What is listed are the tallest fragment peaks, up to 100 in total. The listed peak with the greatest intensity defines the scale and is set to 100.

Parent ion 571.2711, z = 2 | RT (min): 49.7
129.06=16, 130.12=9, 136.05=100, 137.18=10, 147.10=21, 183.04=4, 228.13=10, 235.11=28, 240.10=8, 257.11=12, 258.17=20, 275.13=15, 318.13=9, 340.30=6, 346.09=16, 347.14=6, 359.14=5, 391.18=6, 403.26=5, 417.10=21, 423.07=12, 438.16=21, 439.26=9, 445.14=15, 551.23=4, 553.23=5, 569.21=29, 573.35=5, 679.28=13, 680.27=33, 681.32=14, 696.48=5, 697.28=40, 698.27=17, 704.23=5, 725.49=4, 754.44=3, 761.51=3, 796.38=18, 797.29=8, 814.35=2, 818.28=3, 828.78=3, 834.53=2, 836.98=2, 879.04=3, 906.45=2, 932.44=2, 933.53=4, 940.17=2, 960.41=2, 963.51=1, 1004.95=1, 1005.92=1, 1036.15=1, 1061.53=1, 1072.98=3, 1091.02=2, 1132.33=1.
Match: (-17.03)-QAYVQMYQK
Reliability: very high, 99%
Calculated mass: 1140.5274 Da
Explained intensity: 71%
Measured neutral mass: 1140.528 Da
Order not shown by the fragments: Q1-A2
Peak identities: 147.10 -> y1 +K, 275.13 -> y2 +Q, 438.16 -> y3 +Y, 569.21 -> y4 +M, 697.28 -> y5 +Q, 796.38 -> y6 +V, 183.04 -> b2 +(-17.03)-QA, 346.09 -> b3 +Y, 445.14 -> b4 +V, 573.35 -> b5 +Q, 704.23 -> b6 +M, 129.06 -> y1-H2O, 257.11 -> y2-H2O, 258.17 -> y2-NH3, 551.23 -> y4-H2O, 679.28 -> y5-H2O, 680.27 -> y5-NH3, 318.13 -> a3, 136.05 -> immonium Y, 439.26 -> y3 isotope, 681.32 -> y5-NH3 isotope, 698.27 -> y5 isotope, 797.29 -> y6 isotope

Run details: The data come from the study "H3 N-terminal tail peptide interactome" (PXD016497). organism=Xenopus laevis. Sample details: material: egg extract; extract: biotinylated H3.3 N-terminal tail peptide pull-down, streptavidin beads. Enzyme: trypsin. Mass spectrometer: Orbitrap Fusion. Fragmentation method: HCD. Fragment masses are of low resolution, good to about 0.5 m/z.